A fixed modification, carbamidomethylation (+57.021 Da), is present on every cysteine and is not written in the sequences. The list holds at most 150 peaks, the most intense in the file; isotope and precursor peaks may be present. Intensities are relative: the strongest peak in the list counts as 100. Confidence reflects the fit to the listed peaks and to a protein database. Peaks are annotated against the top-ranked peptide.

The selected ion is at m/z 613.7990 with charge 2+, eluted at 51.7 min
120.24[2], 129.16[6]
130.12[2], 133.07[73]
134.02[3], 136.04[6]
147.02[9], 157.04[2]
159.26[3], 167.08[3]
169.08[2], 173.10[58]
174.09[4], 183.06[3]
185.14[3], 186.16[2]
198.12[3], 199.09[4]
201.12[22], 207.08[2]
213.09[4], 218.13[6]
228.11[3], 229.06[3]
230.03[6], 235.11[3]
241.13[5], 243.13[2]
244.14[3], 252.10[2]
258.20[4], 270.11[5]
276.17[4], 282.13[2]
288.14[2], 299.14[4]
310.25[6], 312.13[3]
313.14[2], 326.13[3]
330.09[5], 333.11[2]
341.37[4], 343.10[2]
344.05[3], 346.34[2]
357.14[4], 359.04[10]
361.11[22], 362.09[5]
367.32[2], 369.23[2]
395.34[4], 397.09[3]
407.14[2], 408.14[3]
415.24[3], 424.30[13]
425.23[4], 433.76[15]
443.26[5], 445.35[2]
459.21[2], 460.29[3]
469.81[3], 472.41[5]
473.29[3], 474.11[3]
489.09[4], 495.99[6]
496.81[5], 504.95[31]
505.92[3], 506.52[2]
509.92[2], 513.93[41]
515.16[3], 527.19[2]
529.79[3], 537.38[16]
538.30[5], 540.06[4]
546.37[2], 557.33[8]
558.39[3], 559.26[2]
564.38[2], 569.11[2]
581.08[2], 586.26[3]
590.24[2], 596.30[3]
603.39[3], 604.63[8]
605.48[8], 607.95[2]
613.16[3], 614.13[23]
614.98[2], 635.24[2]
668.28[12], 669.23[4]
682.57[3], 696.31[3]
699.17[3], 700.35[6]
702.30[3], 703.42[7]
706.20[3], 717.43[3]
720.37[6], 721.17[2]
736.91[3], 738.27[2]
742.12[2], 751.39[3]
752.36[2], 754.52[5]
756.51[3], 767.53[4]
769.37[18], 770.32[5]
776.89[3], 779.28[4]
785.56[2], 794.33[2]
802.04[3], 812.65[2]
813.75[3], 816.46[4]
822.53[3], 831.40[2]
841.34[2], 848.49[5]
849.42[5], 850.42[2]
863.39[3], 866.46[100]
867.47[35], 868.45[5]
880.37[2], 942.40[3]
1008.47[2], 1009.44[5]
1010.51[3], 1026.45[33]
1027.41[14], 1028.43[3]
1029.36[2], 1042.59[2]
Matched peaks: y1 (147.02), y2 (310.25), y3 (424.30), y4 (537.38), y5 (668.28), y6 (769.37), y7 (866.46), y7(2+) (433.76), y8 (1026.45), y8(2+) (513.93), b2 (201.12), b3 (361.11), y6-H2O (751.39), y8-H2O (1008.47), y8-H2O(2+) (504.95), b2-H2O (183.06), b3-H2O (343.10), a2 (173.10), a3 (333.11), parent-H2O(2+) (604.63), imm(Y) (136.04), b3 13C (362.09), y3 13C (425.23), y4 13C (538.30), y5 13C (669.23), y6 13C (770.32), y7 13C (867.47), y8 13C (1027.41)
Candidate sequences:
#1 SLCPTMLNYK (high)
Mass error: -0.1 ppm; Bonds covered: 8 of 9; Measured neutral mass: 1225.583 Da; Order taken from the database: S1-L2

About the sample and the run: Enzyme used for proteolysis: trypsin. Data were collected with HCD fragmentation on Orbitrap Fusion. MS2 resolution: low (0.5 m/z tolerance).